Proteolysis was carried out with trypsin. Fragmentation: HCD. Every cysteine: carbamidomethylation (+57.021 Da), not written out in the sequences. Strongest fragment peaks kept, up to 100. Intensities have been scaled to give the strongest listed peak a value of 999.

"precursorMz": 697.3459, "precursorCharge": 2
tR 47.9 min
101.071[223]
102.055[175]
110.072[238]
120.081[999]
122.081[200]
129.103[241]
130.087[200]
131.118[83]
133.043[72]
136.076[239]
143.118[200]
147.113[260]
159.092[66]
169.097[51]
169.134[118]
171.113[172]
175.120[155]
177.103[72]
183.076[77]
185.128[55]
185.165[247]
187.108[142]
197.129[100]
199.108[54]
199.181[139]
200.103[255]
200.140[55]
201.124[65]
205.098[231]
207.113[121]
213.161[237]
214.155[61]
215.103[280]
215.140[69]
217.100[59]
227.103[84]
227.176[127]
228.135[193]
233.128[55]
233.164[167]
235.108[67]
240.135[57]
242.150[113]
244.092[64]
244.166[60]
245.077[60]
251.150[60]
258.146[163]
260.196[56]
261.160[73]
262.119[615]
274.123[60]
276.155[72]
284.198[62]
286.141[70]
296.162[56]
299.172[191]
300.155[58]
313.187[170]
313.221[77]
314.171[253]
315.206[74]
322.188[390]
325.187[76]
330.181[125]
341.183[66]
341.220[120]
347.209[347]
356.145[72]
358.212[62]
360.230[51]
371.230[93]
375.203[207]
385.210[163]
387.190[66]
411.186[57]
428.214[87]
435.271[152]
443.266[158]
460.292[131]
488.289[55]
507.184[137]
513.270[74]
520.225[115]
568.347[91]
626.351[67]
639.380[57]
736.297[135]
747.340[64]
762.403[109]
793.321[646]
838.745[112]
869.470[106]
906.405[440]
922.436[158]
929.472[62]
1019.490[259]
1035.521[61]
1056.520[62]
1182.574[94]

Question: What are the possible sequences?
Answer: FGGLLLGSEDEEK
Confidence: 99%
Close rivals: none close

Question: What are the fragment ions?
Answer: 147.113 -> y1, 276.155 -> y2, 520.225 -> y4, 736.297 -> y6, 793.321 -> y7, 906.405 -> y8, 1019.490 -> y9, 205.098 -> b2, 262.119 -> b3, 375.203 -> b4, 488.289 -> b5, 129.103 -> y1-H2O, 130.087 -> y1-NH3, 258.146 -> y2-H2O, 387.190 -> y3-H2O, 177.103 -> a2, 347.209 -> a4, 460.292 -> a5, 228.135 -> GGL internal, 284.198 -> GLL internal, 341.220 -> GGLL internal, 371.230 -> LLGS internal, 102.055 -> imm(E), 120.081 -> imm(F)

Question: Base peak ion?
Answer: m/z 120.081 is labelled imm(F), which refers to the immonium ion of phenylalanine.